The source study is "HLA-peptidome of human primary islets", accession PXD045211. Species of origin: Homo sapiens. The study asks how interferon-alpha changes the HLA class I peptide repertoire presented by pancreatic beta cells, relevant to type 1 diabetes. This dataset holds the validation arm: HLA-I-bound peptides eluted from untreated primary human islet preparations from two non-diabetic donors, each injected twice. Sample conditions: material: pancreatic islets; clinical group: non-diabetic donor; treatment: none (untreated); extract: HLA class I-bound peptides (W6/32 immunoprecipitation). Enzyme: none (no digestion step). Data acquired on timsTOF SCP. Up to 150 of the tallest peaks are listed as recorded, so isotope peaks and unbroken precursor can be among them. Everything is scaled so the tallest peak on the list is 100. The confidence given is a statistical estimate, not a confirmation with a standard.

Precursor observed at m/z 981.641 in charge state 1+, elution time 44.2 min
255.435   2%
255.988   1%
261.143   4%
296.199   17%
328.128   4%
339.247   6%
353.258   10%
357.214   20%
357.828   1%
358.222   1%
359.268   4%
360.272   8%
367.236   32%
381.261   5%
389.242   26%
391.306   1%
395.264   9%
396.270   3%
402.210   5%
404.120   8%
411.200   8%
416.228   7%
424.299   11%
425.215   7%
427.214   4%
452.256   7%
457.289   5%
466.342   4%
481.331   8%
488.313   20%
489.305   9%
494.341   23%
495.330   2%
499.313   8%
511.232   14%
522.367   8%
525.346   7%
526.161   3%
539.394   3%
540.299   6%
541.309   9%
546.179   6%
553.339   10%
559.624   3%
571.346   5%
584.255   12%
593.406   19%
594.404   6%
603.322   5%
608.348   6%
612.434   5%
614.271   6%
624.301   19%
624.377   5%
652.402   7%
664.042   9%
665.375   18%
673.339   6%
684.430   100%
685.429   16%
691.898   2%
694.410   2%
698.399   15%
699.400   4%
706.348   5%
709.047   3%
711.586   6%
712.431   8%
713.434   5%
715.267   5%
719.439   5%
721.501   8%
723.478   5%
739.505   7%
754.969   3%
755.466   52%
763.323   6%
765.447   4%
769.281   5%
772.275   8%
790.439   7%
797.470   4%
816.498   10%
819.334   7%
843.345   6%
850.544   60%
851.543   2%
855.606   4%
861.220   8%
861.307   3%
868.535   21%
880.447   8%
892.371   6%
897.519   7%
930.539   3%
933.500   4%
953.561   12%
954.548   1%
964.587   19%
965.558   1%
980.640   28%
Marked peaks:
261.143 → y2
389.242 → y3
488.313 → y4
684.430 → y6
755.466 → y7
868.535 → y8
395.264 → b4
494.341 → b5
593.406 → b6
721.501 → b7
850.544 → b8
466.342 → a5
964.587 → precursor-NH3
296.199 → int. PVV
357.214 → int. VKE
367.236 → int. APVV
424.299 → int. PVVK
553.339 → int. PVVKE
358.222 → int. VKE isotope
396.270 → b4 isotope
594.404 → b6 isotope
685.429 → y6 isotope
851.543 → b8 isotope
Putative IDs:
* ILAPVVKEI [0.70]
* LLAPVVKEI [0.25]
Leucine and isoleucine cannot be told apart here.